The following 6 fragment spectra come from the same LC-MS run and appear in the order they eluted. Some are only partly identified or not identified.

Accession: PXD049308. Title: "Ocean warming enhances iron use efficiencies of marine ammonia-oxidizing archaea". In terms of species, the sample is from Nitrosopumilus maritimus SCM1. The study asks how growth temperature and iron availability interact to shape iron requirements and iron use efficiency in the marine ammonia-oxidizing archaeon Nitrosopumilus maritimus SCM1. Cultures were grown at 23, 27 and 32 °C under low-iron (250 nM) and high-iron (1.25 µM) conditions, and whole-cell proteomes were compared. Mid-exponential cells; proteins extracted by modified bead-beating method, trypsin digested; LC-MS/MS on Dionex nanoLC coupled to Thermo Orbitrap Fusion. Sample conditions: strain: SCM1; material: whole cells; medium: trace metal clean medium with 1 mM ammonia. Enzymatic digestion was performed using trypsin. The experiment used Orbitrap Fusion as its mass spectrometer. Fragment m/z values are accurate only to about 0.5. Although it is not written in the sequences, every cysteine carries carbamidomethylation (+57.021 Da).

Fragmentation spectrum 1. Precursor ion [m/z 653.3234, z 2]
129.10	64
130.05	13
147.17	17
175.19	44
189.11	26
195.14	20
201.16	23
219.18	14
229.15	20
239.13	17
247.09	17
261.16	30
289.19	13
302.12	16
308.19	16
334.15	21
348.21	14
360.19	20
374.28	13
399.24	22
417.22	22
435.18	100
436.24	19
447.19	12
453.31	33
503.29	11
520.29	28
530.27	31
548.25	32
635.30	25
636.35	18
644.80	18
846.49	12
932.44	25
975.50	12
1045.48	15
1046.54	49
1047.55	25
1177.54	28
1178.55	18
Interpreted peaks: {"y(1)-H2O": 129.10, "y(1)": 147.17, "y(2)": 261.16, "y(3)": 374.28, "y(4)": 503.29, "y(7)": 846.49, "b(8)": 932.44, "y(8)": 975.50, "b(9)": 1045.48, "y(9)": 1046.54, "y(9) iso1": 1047.55, "y(10)": 1177.54, "y(10) iso1": 1178.55}
First choice: KMAEDDIEINK [firm]

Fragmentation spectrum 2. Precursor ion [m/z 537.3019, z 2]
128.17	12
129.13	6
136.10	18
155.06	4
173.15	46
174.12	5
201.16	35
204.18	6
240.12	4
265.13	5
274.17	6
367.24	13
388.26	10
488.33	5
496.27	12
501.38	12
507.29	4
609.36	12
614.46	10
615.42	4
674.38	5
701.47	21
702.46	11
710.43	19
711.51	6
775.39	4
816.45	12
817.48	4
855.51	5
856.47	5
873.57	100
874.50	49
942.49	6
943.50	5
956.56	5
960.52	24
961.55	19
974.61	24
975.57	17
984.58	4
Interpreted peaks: {"a(2)": 173.15, "b(2)": 201.16, "b(3)-H2O": 240.12, "y(2)": 274.17, "y(3)": 388.26, "y(4)": 501.38, "y(5)": 614.46, "y(5) iso1": 615.42, "y(6)": 701.47, "y(6) iso1": 702.46, "y(7)": 816.45, "y(7) iso1": 817.48, "y(8)-H2O": 855.51, "y(8)-NH3": 856.47, "y(8)": 873.57, "y(8) iso1": 874.50, "y(9)-H2O": 956.56, "y(9)": 974.61, "y(9) iso1": 975.57}
First choice: VTGDSLINVR [firm]

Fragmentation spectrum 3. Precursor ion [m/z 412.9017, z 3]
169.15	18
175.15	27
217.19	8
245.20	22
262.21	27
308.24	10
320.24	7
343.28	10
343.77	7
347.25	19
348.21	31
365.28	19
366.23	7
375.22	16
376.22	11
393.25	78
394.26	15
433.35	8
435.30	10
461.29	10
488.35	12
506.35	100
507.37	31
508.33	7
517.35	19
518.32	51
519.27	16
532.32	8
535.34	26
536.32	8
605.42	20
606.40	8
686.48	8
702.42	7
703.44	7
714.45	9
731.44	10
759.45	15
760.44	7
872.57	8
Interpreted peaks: {"y(1)": 175.15, "y(2)-NH3": 245.20, "y(2)": 262.21, "b(3)-H2O": 347.25, "b(3)-NH3": 348.21, "b(3)": 365.28, "y(3)-H2O": 375.22, "y(3)": 393.25, "y(3) iso1": 394.26, "b(4)-NH3": 461.29, "b(9)++ or y(4)-H2O": 488.35, "y(4)": 506.35, "y(4) iso1": 507.37, "b(5)-H2O": 517.35, "b(5)": 535.34, "b(5) iso1": 536.32, "y(5)": 605.42, "y(5) iso1": 606.40, "y(6)": 702.42, "b(7)-NH3": 714.45, "b(7)": 731.44, "y(7)": 759.45, "y(7) iso1": 760.44, "y(8)": 872.57}
First choice: QVHIGPVLMSR [firm]

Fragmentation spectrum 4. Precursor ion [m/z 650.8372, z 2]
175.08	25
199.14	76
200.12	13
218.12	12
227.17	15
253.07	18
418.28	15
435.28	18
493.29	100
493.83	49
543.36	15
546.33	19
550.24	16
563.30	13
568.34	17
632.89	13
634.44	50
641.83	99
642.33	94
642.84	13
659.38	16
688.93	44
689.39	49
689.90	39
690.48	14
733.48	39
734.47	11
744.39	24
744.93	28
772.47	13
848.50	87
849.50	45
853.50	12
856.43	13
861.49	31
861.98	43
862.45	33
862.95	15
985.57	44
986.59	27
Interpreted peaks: {"y(1)": 175.08, "b(2)-H2O": 199.14, "y(3)-NH3": 418.28, "y(3) or b(4)-H2O": 435.28, "y(8)++": 493.29, "y(4)-NH3": 546.33, "b(5)-H2O": 550.24, "y(4)": 563.30, "b(5)": 568.34, "y(5)": 634.44, "precursor-H2O++": 641.83, "y(6)": 733.48, "y(6) iso1": 734.47, "y(7)": 848.50, "y(7) iso1": 849.50, "y(8)": 985.57, "y(8) iso1": 986.59}
First choice: ESVHDVAQFIR [firm]

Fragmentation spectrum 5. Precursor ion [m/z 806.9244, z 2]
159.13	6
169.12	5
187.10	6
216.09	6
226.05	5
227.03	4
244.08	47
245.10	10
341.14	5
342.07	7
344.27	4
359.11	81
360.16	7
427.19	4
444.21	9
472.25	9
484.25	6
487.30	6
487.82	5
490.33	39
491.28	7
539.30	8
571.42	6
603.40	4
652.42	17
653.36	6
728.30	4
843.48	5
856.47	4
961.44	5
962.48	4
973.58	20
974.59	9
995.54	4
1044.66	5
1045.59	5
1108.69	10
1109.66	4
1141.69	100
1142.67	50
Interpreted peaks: {"imm W": 159.13, "a(2)": 216.09, "b(2)-H2O": 226.05, "b(2)": 244.08, "b(3)-H2O": 341.14, "b(3)-NH3": 342.07, "b(3)": 359.11, "b(3) iso1": 360.16, "a(4)": 444.21, "b(4)": 472.25, "y(8)++": 487.30, "y(4)": 490.33, "y(4) iso1": 491.28, "y(10)++": 571.42, "y(5)": 603.40, "y(8)": 973.58, "y(8) iso1": 974.59, "y(9)": 1044.66, "y(10)": 1141.69, "y(10) iso1": 1142.67}
First choice: NEDIPAPSWIPFVK [firm]

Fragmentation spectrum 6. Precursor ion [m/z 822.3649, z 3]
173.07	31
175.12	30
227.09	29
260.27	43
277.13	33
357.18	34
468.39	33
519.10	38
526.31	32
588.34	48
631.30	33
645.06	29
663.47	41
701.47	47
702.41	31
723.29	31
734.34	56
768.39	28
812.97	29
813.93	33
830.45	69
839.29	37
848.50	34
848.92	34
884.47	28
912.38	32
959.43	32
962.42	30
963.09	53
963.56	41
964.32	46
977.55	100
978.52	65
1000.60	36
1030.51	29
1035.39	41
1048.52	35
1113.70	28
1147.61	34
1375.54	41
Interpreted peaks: {"y(1)": 175.12, "b(13)++": 701.47, "y(14)++": 812.97, "b(16)++": 848.92, "y(8)": 977.55, "y(8) iso1": 978.52}
First choice: DAQNVPDTSMNEVSHATVCFSR [tentative]